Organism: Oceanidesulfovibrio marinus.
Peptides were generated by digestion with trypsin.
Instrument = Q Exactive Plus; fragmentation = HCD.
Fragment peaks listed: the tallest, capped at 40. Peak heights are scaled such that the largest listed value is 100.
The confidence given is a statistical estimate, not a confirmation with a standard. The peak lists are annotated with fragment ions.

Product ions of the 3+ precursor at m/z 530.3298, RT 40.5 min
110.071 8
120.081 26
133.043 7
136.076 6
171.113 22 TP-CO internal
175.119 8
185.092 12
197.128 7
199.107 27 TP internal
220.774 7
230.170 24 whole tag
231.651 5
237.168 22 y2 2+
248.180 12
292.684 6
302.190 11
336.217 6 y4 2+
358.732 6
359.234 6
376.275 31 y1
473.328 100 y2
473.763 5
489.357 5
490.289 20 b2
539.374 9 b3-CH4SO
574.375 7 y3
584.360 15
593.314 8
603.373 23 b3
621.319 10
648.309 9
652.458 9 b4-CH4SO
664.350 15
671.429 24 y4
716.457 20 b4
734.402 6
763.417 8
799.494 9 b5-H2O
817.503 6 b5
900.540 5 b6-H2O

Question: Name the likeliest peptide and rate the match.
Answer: (tmt)-M(ox)ILLTTPTPK(tmt)
Confidence: 99%
Alternative assignments: none found